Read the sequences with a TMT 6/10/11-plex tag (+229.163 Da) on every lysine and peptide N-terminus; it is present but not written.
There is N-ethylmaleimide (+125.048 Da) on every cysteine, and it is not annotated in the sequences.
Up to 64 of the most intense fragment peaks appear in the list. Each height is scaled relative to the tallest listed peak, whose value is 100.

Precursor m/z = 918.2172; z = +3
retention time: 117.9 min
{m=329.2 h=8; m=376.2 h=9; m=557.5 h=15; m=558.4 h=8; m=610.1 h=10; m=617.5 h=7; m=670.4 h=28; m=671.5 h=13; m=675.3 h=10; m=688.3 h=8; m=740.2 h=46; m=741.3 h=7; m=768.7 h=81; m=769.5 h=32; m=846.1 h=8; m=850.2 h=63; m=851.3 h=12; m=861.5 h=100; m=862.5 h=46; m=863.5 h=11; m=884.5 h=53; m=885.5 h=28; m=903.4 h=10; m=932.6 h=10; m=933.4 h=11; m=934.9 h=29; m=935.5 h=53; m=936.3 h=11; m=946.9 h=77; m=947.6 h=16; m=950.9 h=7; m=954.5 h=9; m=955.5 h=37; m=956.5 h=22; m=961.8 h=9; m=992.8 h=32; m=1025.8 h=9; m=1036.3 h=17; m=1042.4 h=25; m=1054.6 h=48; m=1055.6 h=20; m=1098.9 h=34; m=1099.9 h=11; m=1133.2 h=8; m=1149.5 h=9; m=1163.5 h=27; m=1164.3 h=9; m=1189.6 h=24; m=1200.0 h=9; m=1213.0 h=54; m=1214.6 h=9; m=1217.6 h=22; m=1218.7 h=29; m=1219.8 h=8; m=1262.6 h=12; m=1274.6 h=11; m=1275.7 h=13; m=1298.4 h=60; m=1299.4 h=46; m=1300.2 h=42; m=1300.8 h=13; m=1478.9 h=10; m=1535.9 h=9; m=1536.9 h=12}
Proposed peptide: VVELVDAVYGPYKPFQLK
Confidence: firm, 99%
Precursor error: +4.1 ppm | Intensity explained: 67% | Backbone bonds with an ion: 14 of 17 | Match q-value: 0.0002 | Protein match: Conserved oligomeric Golgi complex subunit 7 (Cog7, Q3UM29) | Protein positions: 344-361 | Protein's organism: Mus musculus
Fragment matches: b1 = 329.2, y1 = 376.2, y6 2+ = 610.1, y3 = 617.5, b4 = 670.4, b4 13C = 671.5, y8 2+ = 740.2, y9 2+ = 768.7, y10 2+ = 850.2, y5 = 861.5, y5 13C = 862.5, b6 = 884.5, b6 13C = 885.5, y12 2+ = 935.5, b13 2+ = 946.9, b7 = 955.5, b7 13C = 956.5, y13 2+ = 992.8, y14 2+ = 1042.4, b8 = 1054.6, b8 13C = 1055.6, y15 2+ = 1098.9, y16 2+ = 1163.5, b17 2+ = 1189.6, y17 2+ = 1213.0, b9 = 1217.6, y6 = 1218.7, y6 13C = 1219.8, b10 = 1274.6, y8 = 1478.9, y9 = 1535.9

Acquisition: The sample was sourced from Mus musculus. Proteolytic enzyme: trypsin. Peptides were fragmented with CID and the spectra were recorded on LTQ Orbitrap Velos. Low-resolution MS/MS; allow 0.5 m/z on fragment masses.